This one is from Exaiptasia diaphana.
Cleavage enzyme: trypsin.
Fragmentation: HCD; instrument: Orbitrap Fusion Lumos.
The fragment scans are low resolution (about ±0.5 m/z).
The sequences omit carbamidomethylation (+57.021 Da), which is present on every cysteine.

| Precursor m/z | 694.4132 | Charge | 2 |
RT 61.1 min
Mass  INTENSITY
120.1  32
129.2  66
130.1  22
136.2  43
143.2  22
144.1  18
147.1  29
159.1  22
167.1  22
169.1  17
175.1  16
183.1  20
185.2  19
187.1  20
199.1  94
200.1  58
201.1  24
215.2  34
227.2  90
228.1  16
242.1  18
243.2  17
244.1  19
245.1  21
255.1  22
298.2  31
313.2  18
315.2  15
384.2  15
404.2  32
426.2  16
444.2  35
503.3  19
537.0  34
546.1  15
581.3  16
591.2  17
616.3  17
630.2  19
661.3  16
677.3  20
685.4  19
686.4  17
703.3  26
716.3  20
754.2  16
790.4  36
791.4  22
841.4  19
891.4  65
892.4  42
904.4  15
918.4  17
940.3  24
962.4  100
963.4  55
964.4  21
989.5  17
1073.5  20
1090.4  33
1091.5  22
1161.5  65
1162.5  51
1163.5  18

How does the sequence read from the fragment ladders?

The 2+ precursor ion, m/z 694.4132, has neutral mass 1386.812 Da.

y series, C-terminal residue first, counted from water plus a proton (19.018):
y1 147.1: +128.1 = K/Q
y ion 404.2: +257.1 = a gap that may be A + W, or C(+57.02) + P, or E + K/Q, or R + T (this step gives no order)
y ion 503.3: +99.1 = V
y ion 616.3: +113.0 = L/I
y ion 703.3: +87.0 = S
y ion 790.4: +87.1 = S
y ion 891.4: +101.0 = T
y ion 962.4: +71.0 = A
y ion 1090.4: +128.0 = K/Q
y ion 1161.5: +71.1 = A
From the end of the y ladder to the whole peptide (MH+): 226.3 = a gap that may be E + P, or L/I + L/I (this step gives no order)

b series (read from the N-terminus; start 1.007, a proton):
b2 227.2: +226.2 = a gap that may be E + P, or L/I + L/I (this step gives no order)
b3 298.2: +71.0 = A
b4 426.2: +128.0 = K/Q

From these steps alone: [gap 226.2]A(K/Q)ATSSLV[gap 257.1](K/Q). L is written for L/I.

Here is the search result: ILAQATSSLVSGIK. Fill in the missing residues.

226.2: IL, 226.168 by calculation
257.1: SGI, 257.138 by calculation
Whole peptide: calculated 1386.808 Da, measured 1386.812.

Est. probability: 99%
Fragment ions: 147.1 y1; 404.2 y4; 503.3 y5; 616.3 y6; 703.3 y7; 790.4 y8; 891.4 y9; 962.4 y10; 1090.4 y11; 1161.5 y12; 227.2 b2; 298.2 b3; 426.2 b4; 242.1 y2-H2O; 1073.5 y11-NH3; 581.3 b6-NH3; 199.1 a2; 791.4 y8 iso1; 892.4 y9 iso1; 963.4 y10 iso1; 1091.5 y11 iso1; 1162.5 y12 iso1